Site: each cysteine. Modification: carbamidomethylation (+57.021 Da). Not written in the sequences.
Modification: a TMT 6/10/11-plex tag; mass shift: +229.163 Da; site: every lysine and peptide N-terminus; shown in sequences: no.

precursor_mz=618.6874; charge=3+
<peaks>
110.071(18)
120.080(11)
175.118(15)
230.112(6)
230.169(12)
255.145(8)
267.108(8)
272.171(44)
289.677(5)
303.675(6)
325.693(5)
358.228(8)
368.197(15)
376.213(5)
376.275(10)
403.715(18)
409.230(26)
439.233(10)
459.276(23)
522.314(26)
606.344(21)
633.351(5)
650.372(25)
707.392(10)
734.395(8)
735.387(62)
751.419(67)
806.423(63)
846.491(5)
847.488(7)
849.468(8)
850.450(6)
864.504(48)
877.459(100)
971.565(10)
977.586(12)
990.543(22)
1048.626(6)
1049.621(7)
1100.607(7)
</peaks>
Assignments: imm(H) = 110.071, imm(F) = 120.080, y1+ = 175.118, int(TQ) = 230.112, cleaved tag = 230.169, y2-NH3+ = 255.145, y2+ = 272.171, y5++ = 325.693, b1+ = 358.228, y6++ = 376.213, y3+ = 409.230, b2+ = 459.276, y4+ = 522.314, b3+ = 606.344, y5-NH3+ = 633.351, y5+ = 650.372, a4+ = 707.392, y6-NH3+ = 734.395, b4+ = 735.387, y6+ = 751.419, b5+ = 806.423, y7-H2O+ = 846.491, a6+ = 849.468, y7+ = 864.504, b6+ = 877.459, y8+ = 977.586, b7+ = 990.543, y9+ = 1048.626, y9+ M+1 = 1049.621
First choice: QTFEAAILTQLHPR [99%]
Precursor error: +2.2 ppm
Backbone bonds with an ion: 13 of 13
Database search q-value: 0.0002
Precursor neutral mass: 1853.040 Da
Order not fixed by the main ion series: none

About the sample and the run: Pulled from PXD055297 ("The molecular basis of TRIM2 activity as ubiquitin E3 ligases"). The study covers Homo sapiens and Mus musculus. Protein digestion was performed with trypsin. Fragmentation was done with HCD.